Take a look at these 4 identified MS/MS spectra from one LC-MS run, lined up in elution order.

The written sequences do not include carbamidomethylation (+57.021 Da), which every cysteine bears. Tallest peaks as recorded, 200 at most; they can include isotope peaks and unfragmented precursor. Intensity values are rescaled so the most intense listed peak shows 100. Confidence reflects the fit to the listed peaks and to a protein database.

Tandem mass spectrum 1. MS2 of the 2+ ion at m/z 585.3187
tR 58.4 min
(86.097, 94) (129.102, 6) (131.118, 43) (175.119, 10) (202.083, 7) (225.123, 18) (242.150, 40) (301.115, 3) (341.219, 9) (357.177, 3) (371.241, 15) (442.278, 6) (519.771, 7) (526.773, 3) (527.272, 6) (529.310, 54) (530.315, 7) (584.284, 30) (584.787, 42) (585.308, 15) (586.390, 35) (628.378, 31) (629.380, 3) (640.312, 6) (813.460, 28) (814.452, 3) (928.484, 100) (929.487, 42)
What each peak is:
ion	m/z
y(1)	175.12
y(3)	371.24
y(4)	442.28
y(5)	529.31
y(6)	628.38
y(8)	813.46
y(9)	928.48
b(2)	242.15
b(3)	357.18
y(10)-H2O 2+	519.77
b(2)-NH3	225.12
internal-QDG	301.12
immonium L/I	86.10
y(5) 13C	530.32
y(6) 13C	629.38
y(9) 13C	929.49
Sequences that fit:
1. LQDGQVSAPVR, secure, 99%
Precursor error: +2.4 ppm
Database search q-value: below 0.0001
Species: Pseudomonas putida
Stretches of unproven order: L1-Q2, G4-Q5, P9-V10

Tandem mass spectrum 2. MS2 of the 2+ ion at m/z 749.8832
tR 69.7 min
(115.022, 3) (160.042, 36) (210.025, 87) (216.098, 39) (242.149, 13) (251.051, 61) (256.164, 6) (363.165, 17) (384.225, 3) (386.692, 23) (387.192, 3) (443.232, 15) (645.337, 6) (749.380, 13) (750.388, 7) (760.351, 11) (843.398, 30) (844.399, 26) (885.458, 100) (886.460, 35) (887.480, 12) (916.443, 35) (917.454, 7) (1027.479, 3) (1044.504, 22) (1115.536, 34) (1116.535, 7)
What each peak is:
ion	m/z
y(6)	645.34
y(7)	760.35
y(9)	916.44
y(10)	1044.50
y(11)	1115.54
b(3)	256.16
b(4)	384.23
y(10)-NH3	1027.48
y(9) 13C	917.45
y(11) 13C	1116.54
Sequences that fit:
1. AALQAQGVDAEQAAR, probable, 90%
Precursor error: -1.1 ppm
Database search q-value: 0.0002
Species: Pseudomonas putida
Stretches of unproven order: A1-L3, G7-V8, A10-R15

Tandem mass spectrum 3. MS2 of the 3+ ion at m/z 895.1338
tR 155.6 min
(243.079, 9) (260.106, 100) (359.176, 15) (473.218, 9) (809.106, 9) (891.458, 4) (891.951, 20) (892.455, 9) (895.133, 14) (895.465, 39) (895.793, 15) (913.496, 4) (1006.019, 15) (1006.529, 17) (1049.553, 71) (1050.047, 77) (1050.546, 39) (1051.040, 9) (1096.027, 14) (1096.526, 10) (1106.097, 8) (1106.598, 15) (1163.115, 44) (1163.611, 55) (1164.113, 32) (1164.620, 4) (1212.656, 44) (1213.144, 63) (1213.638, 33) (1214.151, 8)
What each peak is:
ion	m/z
y(15) 2+	913.50
y(18) 2+	1049.55
y(19) 2+	1106.10
y(20) 2+	1163.12
y(21) 2+	1212.66
b(2)	260.11
b(3)	359.18
b(4)	473.22
b(2)-NH3	243.08
prec 3+	895.13
prec 3+ 13C	895.47
prec 3+ 13C2	895.79
y(18) 2+ 13C	1050.05
y(18) 2+ 13C2	1050.55
y(18) 2+ 13C3	1051.04
y(19) 2+ 13C	1106.60
y(20) 2+ 13C	1163.61
y(20) 2+ 13C2	1164.11
y(20) 2+ 13C3	1164.62
Sequences that fit:
1. MQVNISGQHVEVTQPLRDYVLEK, probable, 90%
Precursor error: -0.1 ppm
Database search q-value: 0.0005
Species: Pseudomonas putida
Stretches of unproven order: M1-Q2, S6-Q8, H9-K23

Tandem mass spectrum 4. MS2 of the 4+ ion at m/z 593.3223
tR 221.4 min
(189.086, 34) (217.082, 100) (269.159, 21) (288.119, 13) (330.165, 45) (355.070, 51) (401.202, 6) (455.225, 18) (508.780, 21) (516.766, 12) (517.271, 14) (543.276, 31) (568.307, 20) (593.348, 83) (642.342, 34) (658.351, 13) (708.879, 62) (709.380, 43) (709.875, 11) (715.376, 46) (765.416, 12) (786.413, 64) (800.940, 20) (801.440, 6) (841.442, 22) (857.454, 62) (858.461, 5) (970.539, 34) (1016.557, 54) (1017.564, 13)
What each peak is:
ion	m/z
y(9)	1016.56
y(9) 2+	508.78
y(12) 2+	658.35
y(13) 2+	708.88
y(14) 2+	765.42
y(15) 2+	800.94
b(5)	543.28
b(6)	642.34
b(8)	841.44
internal-TAD	288.12
internal-LTAD	401.20
y(13) 2+ 13C	709.38
y(13) 2+ 13C2	709.88
y(15) 2+ 13C	801.44
y(9) 13C	1017.56
Sequences that fit:
1. KAVDEVQALTADLPKDLGSMLR, probable, 90%
Precursor error: -1.0 ppm
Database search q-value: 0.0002
Species: Pseudomonas putida
Stretches of unproven order: K1-E5, A11-L13, P14-R22

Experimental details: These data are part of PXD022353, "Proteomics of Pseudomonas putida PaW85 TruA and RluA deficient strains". In terms of species, the sample is from Pseudomonas putida KT2440. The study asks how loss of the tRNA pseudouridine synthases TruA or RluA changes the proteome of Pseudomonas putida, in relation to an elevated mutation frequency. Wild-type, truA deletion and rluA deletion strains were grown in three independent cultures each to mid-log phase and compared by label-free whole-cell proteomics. Recorded for this sample: strain: PaW85 (KT2440 isogenic); material: whole cells; genotype: wild type; medium: M9 glucose + casamino acids; time: mid-log phase. enzyme=trypsin. Which instrument? LTQ Orbitrap XL.